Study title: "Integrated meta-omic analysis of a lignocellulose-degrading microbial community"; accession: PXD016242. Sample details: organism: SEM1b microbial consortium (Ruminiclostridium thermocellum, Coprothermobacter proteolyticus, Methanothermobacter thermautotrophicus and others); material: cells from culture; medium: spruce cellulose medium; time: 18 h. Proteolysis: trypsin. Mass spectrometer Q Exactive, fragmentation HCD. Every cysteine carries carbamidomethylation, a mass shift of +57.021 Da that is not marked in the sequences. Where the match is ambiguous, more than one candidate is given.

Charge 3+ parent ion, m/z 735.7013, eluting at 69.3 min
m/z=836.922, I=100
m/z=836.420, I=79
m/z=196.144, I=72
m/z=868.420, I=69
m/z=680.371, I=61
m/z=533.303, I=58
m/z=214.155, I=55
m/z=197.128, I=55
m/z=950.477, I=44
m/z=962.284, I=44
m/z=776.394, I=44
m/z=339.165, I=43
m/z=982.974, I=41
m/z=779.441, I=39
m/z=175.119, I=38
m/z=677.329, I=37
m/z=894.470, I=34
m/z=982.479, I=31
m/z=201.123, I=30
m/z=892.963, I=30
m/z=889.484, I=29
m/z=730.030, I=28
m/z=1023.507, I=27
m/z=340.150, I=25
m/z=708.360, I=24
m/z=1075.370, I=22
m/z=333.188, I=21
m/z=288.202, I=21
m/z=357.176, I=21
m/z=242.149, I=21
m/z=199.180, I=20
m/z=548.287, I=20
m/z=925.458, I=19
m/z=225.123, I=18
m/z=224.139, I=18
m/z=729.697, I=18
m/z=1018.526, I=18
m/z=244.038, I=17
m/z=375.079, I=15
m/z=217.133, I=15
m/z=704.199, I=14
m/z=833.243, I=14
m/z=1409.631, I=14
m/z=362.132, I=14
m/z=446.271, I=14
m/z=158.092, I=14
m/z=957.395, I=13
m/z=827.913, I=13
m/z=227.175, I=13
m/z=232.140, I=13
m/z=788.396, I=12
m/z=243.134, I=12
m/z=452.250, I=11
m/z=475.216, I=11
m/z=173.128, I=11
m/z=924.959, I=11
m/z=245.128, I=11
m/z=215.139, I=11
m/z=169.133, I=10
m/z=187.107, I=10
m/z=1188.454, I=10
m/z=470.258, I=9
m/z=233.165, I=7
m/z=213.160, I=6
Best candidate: QIDLPFLM[Oxidation]SVEDVFSITGR plus a sodium ion in place of a proton (+21.982 Da), site not determined [highly likely]
Protein: Elongation factor Tu (tuf, L7VVM9)
Residues: 213-231
Species: Thermoclostridium stercorarium
Labelled peaks:
ion	m/z
y1	175.12
y2	232.14
y3	333.19
y4	446.27
y5	533.30
y6	680.37
y7	779.44
y8	894.47
y15(2+)	868.42
y16(2+)	924.96
y17(2+)	982.48
b2	242.15
b3	357.18
b4	470.26
y1-NH3	158.09
y15-CH4SO(2+)	836.42
y16-CH4SO(2+)	892.96
y17-CH4SO(2+)	950.48
b2-H2O	224.14
b2-NH3	225.12
b3-H2O	339.17
b3-NH3	340.15
b4-H2O	452.25
b12-NH3	1409.63
a2	214.16
parent-H2O(3+)	729.70
parent-NH3(3+)	730.03
SI-CO internal	173.13
SV internal	187.11
IT-H2O internal	197.13
SI internal	201.12
IT internal	215.14
PF-CO internal	217.13
PF internal	245.13
y15-CH4SO(2+)+i	836.92
y16(2+)+i	925.46
y17(2+)+i	982.97